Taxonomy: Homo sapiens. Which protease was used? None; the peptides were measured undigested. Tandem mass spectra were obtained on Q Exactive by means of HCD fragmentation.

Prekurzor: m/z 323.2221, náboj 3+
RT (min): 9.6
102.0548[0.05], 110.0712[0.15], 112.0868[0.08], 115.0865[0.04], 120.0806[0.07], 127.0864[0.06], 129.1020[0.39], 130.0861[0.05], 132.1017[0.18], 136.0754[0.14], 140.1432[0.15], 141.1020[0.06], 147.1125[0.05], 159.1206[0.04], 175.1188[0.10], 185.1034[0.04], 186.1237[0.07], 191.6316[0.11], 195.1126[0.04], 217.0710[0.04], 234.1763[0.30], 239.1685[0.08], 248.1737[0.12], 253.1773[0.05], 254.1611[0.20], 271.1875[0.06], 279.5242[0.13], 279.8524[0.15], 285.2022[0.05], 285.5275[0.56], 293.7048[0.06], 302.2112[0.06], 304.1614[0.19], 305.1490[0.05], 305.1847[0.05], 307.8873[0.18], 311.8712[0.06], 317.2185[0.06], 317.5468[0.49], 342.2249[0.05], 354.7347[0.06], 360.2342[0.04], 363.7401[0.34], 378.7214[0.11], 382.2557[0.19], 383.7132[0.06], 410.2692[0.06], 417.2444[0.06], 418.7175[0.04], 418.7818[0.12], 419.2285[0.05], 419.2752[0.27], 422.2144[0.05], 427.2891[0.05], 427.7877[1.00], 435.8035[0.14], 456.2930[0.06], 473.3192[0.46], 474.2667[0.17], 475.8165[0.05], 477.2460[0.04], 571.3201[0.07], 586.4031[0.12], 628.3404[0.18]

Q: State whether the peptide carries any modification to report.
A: Nope.

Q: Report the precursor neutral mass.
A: Multiplying (m/z − 1.00728) by 3 gives a neutral mass of 966.644 Da.

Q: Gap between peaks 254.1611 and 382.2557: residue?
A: A difference of 128.0946 is observed; it matches lysine (K), residue mass 128.0950.

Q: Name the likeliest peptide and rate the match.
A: PRKLGRKL
Est. probability: 0.99

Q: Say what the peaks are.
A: precursor-NH3+++ 317.5468, y(4) 473.3192, b(2) 254.1611, b(3) 382.2557, y(1) 132.1017, y(7)++ 435.8035, b(7)++ 418.7818, b(4)++ 248.1737, y(5) 586.4031, b(3)++ 191.6316, Imm-R-NH3 112.0868, b(4)-H2O++ 239.1685, precursor-H2O+++ 317.2185, y(4)-NH3 456.2930, b(6)++ 354.7347, b(7)-NH3++ 410.2692, y(5)++ 293.7048, y(7)-NH3++ 427.2891, internal-GRK 342.2249

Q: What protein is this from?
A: Transforming acidic coiled-coil-containing protein 1 (TACC1, O75410), residues 338 to 345.